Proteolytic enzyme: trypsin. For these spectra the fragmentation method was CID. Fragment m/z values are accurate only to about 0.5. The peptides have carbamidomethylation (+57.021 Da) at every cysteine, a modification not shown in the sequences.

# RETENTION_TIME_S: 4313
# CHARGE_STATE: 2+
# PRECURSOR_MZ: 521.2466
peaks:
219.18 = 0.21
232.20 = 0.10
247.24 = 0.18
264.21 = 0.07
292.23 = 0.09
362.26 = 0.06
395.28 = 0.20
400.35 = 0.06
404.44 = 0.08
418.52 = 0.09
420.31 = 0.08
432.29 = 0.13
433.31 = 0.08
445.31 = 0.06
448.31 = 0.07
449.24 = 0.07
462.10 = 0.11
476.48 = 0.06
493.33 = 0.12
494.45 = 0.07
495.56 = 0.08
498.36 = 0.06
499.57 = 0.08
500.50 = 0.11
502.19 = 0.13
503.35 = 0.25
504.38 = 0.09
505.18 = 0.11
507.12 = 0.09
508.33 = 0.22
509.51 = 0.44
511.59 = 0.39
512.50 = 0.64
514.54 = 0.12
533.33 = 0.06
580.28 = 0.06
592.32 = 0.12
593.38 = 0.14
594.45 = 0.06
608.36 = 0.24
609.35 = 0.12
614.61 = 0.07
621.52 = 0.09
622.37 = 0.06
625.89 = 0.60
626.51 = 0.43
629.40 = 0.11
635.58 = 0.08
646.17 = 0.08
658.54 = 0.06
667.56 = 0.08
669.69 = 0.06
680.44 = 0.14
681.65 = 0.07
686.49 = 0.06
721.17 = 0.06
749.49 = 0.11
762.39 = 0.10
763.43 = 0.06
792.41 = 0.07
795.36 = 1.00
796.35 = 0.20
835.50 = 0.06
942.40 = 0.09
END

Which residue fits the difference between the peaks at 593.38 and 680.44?
The step is 87.06; serine (S) has residue mass 87.03 and matches it.

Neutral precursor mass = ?
From (m/z − 1.00728) × 2 we get 1040.479 Da.

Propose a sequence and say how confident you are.
VFDSMSLDK
ID confidence: probable, 90%

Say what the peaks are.
219.18 a2, 247.24 b2, 362.26 b3, 445.31 y4-NH3, 449.24 b4, 512.50 prec-H2O++, 580.28 b5, 593.38 y5, 594.45 y5 M+1, 680.44 y6, 762.39 b7-H2O, 795.36 y7, 796.35 y7 M+1, 942.40 y8

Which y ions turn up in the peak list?
y5, y6, y7 and y8.

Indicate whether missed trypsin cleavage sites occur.
Zero.